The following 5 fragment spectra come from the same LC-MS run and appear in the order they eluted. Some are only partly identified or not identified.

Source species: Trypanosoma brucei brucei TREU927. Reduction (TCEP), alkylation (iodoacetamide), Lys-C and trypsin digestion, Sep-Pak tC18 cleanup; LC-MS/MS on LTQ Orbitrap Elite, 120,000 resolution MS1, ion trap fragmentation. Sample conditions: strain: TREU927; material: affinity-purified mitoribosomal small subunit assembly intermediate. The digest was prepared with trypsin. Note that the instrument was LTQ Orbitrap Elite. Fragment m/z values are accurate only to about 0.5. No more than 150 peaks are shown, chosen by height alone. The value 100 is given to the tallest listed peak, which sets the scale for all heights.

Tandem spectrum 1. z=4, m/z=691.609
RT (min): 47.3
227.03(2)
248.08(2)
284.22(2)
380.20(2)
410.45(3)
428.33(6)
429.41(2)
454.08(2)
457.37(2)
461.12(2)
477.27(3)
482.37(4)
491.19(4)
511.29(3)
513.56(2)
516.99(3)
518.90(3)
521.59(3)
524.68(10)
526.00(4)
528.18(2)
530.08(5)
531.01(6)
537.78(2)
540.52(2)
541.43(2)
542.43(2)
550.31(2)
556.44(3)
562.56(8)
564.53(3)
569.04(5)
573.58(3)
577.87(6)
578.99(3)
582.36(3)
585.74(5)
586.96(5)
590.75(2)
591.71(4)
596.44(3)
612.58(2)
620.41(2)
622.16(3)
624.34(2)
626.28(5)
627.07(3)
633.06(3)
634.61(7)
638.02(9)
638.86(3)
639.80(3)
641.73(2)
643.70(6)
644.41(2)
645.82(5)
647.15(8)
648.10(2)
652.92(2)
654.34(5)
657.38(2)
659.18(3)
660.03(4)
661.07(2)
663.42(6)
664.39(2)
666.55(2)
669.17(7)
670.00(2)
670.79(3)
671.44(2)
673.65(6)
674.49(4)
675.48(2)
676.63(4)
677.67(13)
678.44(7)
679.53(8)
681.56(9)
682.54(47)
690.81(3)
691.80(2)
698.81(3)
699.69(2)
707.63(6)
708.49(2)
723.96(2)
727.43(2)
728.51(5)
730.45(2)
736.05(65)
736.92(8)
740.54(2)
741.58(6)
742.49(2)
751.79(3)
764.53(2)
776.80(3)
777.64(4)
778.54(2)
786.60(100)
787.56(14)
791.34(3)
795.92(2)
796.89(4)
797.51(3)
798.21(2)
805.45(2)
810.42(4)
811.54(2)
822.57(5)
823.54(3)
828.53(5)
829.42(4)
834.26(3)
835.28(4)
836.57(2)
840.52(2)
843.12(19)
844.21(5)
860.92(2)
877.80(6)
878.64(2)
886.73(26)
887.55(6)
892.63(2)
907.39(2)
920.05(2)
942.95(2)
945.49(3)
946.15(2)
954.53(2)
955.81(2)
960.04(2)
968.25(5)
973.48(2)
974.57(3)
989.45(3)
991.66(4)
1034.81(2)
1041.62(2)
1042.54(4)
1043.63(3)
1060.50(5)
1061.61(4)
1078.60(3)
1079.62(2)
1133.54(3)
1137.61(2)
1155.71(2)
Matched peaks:
ion	m/z
y(4)	457.37
y(13)²⁺	736.05
y(14)²⁺	786.60
y(14)³⁺	524.68
y(15)²⁺	843.12
y(15)³⁺	562.56
y(16)²⁺	886.73
b(4)	511.29
b(5)	582.36
b(9)	1078.60
b(11)-H2O²⁺	638.02
b(18)³⁺ or b(6)	681.56
b(9)+i	1079.62
Suggested sequence: EMLHAVFYSLTGQNLHVTTYGKPR at M+1
ID confidence: 98%

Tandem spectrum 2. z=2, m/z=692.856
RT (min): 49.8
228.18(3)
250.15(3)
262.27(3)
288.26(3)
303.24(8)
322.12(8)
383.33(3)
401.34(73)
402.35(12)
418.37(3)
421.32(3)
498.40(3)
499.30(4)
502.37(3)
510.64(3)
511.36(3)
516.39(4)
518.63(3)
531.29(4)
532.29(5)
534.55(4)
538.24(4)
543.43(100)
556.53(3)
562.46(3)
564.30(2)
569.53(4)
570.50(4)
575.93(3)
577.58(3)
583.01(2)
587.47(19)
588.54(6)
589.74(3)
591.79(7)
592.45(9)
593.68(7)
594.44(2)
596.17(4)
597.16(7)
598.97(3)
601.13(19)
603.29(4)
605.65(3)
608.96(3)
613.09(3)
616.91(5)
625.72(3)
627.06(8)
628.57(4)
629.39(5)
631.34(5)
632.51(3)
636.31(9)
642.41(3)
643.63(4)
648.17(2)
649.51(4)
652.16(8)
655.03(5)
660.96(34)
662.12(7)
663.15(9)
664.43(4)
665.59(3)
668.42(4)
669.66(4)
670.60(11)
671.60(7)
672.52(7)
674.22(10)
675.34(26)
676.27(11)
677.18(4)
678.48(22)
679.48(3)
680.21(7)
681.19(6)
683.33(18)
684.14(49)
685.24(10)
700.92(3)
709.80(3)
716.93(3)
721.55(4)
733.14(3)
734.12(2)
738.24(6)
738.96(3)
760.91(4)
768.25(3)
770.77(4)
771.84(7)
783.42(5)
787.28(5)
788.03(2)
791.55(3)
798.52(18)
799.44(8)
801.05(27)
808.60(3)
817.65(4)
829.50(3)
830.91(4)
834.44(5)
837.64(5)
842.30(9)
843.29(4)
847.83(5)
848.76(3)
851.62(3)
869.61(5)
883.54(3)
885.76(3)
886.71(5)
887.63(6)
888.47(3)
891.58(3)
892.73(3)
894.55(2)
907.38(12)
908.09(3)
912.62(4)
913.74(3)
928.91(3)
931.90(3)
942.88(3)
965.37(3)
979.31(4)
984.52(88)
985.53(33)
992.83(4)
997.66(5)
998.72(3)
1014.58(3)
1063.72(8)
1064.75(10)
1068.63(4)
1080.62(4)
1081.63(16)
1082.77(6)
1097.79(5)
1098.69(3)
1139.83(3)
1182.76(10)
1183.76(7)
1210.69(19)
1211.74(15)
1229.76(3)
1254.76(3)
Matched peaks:
ion	m/z
y(2)	288.26
y(3)	401.34
y(4)	516.39
y(5)	587.47
y(9)	1063.72
y(10)²⁺	601.13
y(11)²⁺	636.31
b(3)	322.12
b(7)	798.52
b(9)	984.52
b(11)	1210.69
y(3)-H2O	383.33
y(4)-H2O	498.40
p-H2O²⁺	684.14
y(3)+i	402.35
y(5)+i	588.54
b(7)+i	799.44
b(9)+i	985.53
b(11)+i	1211.74
Suggested sequence: IADAYLEADILR + a sodium ion in place of a proton (+21.982 Da) (site open)
ID confidence: 90%

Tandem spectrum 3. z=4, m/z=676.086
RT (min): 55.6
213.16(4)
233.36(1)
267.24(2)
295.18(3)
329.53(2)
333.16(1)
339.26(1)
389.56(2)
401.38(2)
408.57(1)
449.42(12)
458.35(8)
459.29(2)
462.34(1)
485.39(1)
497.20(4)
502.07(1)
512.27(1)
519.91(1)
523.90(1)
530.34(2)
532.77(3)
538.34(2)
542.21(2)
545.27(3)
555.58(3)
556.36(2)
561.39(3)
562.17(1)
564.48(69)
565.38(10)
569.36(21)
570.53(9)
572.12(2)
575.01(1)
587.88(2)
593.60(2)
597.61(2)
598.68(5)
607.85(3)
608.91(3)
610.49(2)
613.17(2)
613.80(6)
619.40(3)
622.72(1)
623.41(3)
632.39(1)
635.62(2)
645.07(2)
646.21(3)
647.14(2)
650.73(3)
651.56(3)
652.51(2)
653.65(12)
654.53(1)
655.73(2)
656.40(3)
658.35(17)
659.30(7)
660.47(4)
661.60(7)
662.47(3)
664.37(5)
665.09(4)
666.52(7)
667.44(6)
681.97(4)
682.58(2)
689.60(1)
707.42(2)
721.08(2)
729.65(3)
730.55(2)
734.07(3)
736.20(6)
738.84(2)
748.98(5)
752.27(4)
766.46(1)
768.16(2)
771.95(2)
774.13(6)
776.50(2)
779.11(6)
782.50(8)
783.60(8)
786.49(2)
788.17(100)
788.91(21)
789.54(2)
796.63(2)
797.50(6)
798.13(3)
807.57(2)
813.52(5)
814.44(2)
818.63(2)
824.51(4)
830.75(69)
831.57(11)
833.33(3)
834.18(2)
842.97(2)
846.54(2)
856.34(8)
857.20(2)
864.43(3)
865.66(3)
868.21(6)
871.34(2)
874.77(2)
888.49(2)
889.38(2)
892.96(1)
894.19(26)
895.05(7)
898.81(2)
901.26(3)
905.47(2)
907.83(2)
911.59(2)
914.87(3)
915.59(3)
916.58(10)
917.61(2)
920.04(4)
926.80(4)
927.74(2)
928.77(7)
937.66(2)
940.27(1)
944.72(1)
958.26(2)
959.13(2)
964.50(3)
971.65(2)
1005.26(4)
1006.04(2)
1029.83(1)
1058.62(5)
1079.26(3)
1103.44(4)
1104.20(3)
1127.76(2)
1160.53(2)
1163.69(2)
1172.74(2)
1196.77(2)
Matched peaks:
ion	m/z
y(5)	561.39
y(6)	658.35
y(8)	915.59
y(10)²⁺	564.48
y(24)³⁺	830.75
b(2)	213.16
b(10)	964.50
b(16)²⁺	788.17
b(18)²⁺	894.19
y(6)+i	659.30
Suggested sequence: VIVANPVSALLESGADPDEKPVEGEK, carrying a calcium ion in place of two protons (+37.947 Da) at an undetermined site
ID confidence: 90%

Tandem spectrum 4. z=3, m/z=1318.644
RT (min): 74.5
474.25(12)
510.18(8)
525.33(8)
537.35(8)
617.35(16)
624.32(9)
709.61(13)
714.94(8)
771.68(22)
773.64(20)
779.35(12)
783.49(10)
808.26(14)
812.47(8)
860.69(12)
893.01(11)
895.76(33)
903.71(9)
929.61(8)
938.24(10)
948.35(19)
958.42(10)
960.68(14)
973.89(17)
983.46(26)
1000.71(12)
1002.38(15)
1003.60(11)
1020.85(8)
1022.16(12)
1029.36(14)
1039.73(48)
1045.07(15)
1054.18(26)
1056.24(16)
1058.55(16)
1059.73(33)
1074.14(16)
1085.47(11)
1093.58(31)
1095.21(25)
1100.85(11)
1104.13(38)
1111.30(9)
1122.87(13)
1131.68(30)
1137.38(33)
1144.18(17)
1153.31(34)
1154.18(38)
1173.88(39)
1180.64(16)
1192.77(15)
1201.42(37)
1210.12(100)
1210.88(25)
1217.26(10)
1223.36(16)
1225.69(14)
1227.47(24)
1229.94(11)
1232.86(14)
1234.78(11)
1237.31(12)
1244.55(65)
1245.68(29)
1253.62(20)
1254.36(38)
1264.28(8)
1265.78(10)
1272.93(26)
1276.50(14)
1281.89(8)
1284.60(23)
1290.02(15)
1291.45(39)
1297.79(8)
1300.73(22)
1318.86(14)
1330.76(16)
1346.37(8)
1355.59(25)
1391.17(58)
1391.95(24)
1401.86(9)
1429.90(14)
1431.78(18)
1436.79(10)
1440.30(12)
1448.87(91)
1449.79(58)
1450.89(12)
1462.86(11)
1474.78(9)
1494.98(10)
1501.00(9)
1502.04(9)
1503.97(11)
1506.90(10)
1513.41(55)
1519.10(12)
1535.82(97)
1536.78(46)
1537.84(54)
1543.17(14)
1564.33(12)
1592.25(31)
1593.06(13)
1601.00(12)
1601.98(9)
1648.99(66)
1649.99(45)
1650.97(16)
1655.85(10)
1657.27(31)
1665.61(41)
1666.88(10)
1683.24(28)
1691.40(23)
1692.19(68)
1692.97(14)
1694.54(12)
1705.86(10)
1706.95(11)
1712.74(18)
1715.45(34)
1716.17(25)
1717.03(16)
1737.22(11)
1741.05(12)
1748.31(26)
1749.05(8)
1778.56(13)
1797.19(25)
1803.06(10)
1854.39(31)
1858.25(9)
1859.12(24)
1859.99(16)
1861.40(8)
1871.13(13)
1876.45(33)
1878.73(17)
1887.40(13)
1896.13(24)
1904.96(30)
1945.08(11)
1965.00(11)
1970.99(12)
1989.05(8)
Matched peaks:
ion	m/z
y(4)	525.33
y(5)	624.32
y(6)	771.68
y(8)	929.61
y(9)	1058.55
y(10)	1173.88
y(11)	1244.55
y(14)	1535.82
y(15)	1648.99
y(18)	1989.05
y(31)²⁺	1692.19
b(14)	1429.90
b(18)	1803.06
b(19)²⁺	983.46
b(21)²⁺	1104.13
b(23)²⁺	1210.12
b(27)²⁺	1391.17
b(29)²⁺	1513.41
b(33)²⁺	1715.45
b(34)²⁺	1797.19
y(13)-NH3	1431.78
b(9)-NH3	812.47
b(23)-H2O²⁺ or b(12)	1201.42
y(13) or b(28)²⁺	1448.87
y(29)²⁺ or b(31)²⁺	1592.25
y(11)+i	1245.68
y(14)+i	1536.78
y(15)+i	1649.99
Suggested sequence: KASLGDAEGSREN[+0.9840]LTASNYLQVLSGFADESAFVYNTK
ID confidence: 35%
Other possibilities: KASLGDAEGSRENLTASN[+0.9840]YLQVLSGFADESAFVYNTK - 20%; KASLGDAEGSR[+0.9840]ENLTASNYLQVLSGFADESAFVYNTK - 5%
Positional isomers that this scan does not fully resolve.

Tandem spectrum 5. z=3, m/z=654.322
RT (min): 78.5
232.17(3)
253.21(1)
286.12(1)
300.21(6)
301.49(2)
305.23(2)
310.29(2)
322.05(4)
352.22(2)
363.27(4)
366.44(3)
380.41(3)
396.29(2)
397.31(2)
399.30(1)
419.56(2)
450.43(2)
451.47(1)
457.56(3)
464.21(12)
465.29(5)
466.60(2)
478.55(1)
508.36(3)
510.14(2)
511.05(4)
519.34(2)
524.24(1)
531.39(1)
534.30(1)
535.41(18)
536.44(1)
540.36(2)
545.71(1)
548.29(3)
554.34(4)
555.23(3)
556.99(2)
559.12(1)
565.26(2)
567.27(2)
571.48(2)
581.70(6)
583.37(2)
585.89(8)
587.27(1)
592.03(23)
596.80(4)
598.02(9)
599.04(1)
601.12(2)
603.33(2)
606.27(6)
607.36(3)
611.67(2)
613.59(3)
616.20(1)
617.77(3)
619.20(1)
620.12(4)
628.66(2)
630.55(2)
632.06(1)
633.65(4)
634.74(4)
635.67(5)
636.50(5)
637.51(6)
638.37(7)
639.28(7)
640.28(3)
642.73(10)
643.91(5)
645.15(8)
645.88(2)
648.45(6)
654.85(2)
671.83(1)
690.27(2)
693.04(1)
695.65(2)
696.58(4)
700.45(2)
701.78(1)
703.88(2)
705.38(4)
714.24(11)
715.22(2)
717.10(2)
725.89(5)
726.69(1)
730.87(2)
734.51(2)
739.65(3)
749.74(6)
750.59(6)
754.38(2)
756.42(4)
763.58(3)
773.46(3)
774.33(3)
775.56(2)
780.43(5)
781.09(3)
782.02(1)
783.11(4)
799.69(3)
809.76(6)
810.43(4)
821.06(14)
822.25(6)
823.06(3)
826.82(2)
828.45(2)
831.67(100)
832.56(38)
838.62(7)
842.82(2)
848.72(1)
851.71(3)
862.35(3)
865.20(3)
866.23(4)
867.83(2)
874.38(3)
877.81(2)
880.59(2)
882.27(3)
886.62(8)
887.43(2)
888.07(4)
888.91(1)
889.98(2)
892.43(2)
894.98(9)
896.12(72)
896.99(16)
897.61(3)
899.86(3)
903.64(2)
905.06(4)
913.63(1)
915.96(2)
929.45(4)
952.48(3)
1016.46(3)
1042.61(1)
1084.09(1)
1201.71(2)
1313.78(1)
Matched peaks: none made
Suggested sequence: unassigned